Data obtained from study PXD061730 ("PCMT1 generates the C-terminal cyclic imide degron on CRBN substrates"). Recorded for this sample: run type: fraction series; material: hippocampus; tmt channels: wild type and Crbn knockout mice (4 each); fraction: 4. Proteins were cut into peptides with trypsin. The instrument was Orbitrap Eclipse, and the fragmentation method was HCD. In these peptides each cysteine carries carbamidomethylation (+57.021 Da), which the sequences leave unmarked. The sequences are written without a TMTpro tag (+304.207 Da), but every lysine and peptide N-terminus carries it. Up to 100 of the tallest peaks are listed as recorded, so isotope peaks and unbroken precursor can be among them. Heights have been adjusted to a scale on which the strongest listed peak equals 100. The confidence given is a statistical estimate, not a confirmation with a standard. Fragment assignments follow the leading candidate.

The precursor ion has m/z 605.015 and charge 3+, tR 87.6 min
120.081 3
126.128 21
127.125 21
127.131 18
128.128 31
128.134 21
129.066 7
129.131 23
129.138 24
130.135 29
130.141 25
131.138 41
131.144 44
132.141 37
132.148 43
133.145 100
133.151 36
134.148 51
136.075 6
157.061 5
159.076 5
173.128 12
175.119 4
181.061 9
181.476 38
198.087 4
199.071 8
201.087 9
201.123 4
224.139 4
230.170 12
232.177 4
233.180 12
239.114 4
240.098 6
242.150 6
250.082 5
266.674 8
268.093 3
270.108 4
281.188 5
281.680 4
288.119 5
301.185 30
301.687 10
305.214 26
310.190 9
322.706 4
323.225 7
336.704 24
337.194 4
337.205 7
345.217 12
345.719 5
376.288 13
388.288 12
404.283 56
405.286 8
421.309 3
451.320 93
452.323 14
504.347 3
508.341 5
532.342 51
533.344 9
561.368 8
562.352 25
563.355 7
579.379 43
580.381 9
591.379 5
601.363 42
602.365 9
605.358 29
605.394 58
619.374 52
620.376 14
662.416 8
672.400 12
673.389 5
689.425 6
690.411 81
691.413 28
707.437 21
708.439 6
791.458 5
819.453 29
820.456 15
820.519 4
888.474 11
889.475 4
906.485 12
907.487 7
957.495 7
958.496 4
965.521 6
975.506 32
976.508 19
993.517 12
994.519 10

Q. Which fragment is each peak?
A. y1 +K at 451.320; y2 +Q at 579.379; y3 +Q at 707.437; y4 +L at 820.519; b1 +V at 404.283; b2 +Q at 532.342; b3 +S at 619.374; b4 +A at 690.411; b5 +E at 819.453; b6 +S at 906.485; b7 +S at 993.517; y2-18 at 561.368; y2-17 at 562.352; y2-17^2+ at 281.680; y3-18 at 689.425; b3-18 at 601.363; b4-18 at 672.400; b4-17 at 673.389; b6-18 at 888.474; b7-18 at 975.506; a1 at 376.288; a2 at 504.347; a3 at 591.379; a4 at 662.416; a5 at 791.458; a7 at 965.521; internal-SA at 159.076; internal-SL-28 at 173.128; internal-AE at 201.087; internal-SL at 201.123; internal-LQ at 242.150; internal-SAE-18 at 270.108; internal-SAE at 288.119; intact tag at 305.214; tag reporter at 126.128; tag reporter at 127.125; tag reporter at 127.131; tag reporter at 128.128; tag reporter at 128.134; tag reporter at 129.131; tag reporter at 129.138; tag reporter at 130.135; tag reporter at 130.141; tag reporter at 131.138; tag reporter at 131.144; tag reporter at 132.141; tag reporter at 132.148; tag reporter at 133.145; tag reporter at 133.151; tag reporter at 134.148; b1 M+1 at 405.286; y1 M+1 at 452.323; b2 M+1 at 533.344; y2-17 M+1 at 563.355; y2 M+1 at 580.381; b3-18 M+1 at 602.365; b3 M+1 at 620.376; b4 M+1 at 691.413; y3 M+1 at 708.439; b5 M+1 at 820.456; b6-18 M+1 at 889.475; b6 M+1 at 907.487; b7-18 M+1 at 976.508; b7 M+1 at 994.519

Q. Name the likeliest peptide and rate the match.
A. VQSAESSLQQK
Reliability: 0.99
Alternative assignments: none

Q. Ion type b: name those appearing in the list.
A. b1, b2, b3, b4, b5, b6 and b7.

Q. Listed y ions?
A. y1, y2, y3 and y4.

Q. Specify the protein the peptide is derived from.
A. RUN and FYVE domain-containing protein 1 (Rufy1, Q8BIJ7, Mus musculus), residues 474 to 484.

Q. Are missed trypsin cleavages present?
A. No, none.